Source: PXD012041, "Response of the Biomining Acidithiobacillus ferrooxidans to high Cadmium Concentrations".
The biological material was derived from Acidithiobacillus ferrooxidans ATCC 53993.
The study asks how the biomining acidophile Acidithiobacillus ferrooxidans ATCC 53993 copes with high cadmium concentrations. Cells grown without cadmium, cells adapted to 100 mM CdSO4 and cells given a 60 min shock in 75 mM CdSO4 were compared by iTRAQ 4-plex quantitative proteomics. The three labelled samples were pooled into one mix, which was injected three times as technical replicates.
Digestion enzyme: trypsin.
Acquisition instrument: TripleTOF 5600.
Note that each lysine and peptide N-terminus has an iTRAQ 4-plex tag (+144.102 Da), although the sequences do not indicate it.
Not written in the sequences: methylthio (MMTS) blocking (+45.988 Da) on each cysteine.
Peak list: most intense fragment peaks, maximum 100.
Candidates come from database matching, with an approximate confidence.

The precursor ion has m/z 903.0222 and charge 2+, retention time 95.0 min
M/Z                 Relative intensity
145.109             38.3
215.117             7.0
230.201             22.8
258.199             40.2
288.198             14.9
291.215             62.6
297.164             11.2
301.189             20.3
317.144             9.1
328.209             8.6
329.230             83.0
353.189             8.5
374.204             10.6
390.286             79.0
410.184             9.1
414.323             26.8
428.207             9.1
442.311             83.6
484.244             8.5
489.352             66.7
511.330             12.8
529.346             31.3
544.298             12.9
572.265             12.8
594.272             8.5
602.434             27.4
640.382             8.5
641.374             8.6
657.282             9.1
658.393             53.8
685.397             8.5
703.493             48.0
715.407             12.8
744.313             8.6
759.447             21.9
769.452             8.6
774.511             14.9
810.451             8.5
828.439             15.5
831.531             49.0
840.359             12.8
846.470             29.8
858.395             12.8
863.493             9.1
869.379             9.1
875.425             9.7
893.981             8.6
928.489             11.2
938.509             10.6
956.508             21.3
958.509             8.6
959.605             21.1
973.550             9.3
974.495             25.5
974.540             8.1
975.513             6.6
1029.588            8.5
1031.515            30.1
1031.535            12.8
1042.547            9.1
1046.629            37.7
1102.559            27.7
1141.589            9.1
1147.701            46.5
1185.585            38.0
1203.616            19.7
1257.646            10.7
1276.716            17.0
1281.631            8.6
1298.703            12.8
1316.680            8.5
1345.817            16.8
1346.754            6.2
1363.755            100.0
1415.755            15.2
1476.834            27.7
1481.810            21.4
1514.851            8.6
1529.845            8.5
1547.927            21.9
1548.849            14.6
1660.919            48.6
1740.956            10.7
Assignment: IAISETSQGATIVVK, 0.99
Modified residues: only the fixed ones | Elemental formula: C74[13C]6H141N19[15N]2O25 | Bond coverage: 13 of 14 | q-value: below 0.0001 | Protein match: Glycosyltransferase family 2 protein (DN052_00205, A0A2W1KGH6) | Position in protein: 148-162 | Organism: Acidithiobacillus ferrooxidans | Observed mass: 1804.030 Da | Order not shown by the fragments: I1-A2
Fragment matches: 291.22: y1; 390.29: y2; 489.35: y3; 602.43: y4; 703.49: y5; 774.51: y6; 831.53: y7; 959.61: y8; 1046.63: y9; 1147.70: y10; 1276.72: y11; 1363.76: y12; 1476.83: y13; 329.23: b2; 442.31: b3; 529.35: b4; 658.39: b5; 759.45: b6; 846.47: b7; 974.54: b8; 1031.54: b9; 1203.62: b11; 1514.85: b14; 1029.59: y9-NH3; 1346.75: y12-NH3; 1529.85: y14-H2O; 511.33: b4-H2O; 640.38: b5-H2O; 956.51: b8-H2O; 1298.70: b12-H2O; 230.20: a1; 414.32: a3; 317.14: int TSQ; 145.11: tag ion